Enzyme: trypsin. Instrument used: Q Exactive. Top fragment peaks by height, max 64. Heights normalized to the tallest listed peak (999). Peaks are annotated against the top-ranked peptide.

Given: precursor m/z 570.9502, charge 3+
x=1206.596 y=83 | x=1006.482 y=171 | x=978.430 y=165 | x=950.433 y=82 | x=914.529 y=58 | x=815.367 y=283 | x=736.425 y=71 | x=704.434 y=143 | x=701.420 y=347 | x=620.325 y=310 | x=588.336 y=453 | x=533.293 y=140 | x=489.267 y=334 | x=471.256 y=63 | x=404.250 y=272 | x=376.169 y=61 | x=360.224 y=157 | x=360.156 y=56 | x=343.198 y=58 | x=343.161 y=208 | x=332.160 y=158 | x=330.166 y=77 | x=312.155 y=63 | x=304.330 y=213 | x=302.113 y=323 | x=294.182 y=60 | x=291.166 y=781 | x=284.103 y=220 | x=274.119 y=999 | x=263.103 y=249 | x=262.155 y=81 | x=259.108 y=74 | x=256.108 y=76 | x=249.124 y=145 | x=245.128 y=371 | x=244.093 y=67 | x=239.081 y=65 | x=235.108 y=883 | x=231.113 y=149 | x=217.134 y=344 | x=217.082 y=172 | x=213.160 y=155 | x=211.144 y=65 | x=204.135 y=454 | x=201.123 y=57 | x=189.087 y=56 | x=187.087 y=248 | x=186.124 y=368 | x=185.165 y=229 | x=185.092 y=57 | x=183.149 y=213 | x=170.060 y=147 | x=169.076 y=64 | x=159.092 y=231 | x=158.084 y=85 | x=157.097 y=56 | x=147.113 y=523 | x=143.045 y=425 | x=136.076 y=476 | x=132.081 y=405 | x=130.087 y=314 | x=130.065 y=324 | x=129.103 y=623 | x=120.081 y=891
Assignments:
- 147.113: y(1) +K
- 204.135: y(2) +G
- 291.166: y(3) +S
- 404.250: y(4) +L
- 533.293: y(5) +E
- 620.325: y(6) +S
- 302.113: b(2) +DW
- 815.367: b(6)
- 978.430: b(7) +Y
- 129.103: y(1)-H2O
- 130.087: y(1)-NH3
- 186.124: y(2)-H2O
- 284.103: b(2)-H2O
- 274.119: a(2)
- 950.433: a(7)
- 312.155: internal LSE-H2O
- 330.166: internal LSE
- 136.076: Y immonium
- 159.092: W immonium
Matches:
- DWELRDYLSELSGK [0.99]
Calculated mass: 1709.8261 Da
Share of listed intensity explained: 43%
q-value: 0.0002
Order not fixed by the main ion series: D1-W2, E3-D6